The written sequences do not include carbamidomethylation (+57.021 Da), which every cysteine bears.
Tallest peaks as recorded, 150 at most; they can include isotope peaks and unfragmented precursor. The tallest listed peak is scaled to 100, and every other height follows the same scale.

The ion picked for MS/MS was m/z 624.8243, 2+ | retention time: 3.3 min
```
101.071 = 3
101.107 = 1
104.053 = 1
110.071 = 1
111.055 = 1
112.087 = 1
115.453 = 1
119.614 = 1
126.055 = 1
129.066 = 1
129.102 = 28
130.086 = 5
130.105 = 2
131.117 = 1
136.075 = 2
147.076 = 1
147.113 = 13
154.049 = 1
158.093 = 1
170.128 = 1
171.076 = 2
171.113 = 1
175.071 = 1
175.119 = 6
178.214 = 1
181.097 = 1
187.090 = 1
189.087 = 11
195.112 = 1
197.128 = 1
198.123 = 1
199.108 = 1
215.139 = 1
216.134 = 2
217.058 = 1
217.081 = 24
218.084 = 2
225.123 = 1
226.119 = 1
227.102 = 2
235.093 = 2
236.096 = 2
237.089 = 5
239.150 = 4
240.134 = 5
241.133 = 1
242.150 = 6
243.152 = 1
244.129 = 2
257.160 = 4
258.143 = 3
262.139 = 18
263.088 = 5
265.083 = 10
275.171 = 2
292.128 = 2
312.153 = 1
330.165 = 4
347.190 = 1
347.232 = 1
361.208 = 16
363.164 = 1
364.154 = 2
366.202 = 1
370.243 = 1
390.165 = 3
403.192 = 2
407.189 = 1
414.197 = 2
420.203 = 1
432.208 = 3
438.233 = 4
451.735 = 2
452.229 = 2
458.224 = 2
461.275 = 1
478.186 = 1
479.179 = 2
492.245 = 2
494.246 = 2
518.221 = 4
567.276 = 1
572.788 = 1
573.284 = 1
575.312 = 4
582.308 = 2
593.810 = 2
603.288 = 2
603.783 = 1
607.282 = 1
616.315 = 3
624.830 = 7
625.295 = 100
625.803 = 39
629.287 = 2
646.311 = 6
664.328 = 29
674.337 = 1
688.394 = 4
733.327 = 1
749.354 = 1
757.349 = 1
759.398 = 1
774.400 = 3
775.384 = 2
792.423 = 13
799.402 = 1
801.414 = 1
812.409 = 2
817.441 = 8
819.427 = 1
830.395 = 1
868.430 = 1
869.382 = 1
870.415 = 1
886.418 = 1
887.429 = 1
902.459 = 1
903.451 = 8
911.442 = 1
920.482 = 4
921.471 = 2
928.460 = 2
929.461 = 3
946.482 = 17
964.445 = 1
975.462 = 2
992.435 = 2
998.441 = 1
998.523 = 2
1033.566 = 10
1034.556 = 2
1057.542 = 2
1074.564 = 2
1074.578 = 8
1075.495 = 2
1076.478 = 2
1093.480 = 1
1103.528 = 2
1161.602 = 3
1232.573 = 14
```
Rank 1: SSKEELNNSLK 0.99
Modifications: none; Formula: C51H89N15O21; Share of listed intensity explained: 19%; Order not fixed by the main ion series: S9-L10
Marked peaks: 101.107 -> imm(K) | 129.102 -> y1-H2O | 130.086 -> y1-NH3 | 130.105 -> y1-H2O 13C | 147.076 -> a2 | 147.113 -> y1 | 175.071 -> b2 | 275.171 -> a3 | 347.232 -> y3 | 414.197 -> b4-H2O | 432.208 -> b4 | 461.275 -> y4 | 572.788 -> y10-NH3++ | 575.312 -> y5 | 616.315 -> precursor-NH3++ | 674.337 -> b6 | 688.394 -> y6 | 817.441 -> y7 | 929.461 -> y8-NH3 | 946.482 -> y8 | 1057.542 -> y9-NH3 | 1074.578 -> y9 | 1161.602 -> y10

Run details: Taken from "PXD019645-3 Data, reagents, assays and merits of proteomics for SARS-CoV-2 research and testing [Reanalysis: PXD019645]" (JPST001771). Sample conditions: material: cells. Digest: trypsin. Note that the instrument was Orbitrap Fusion Lumos.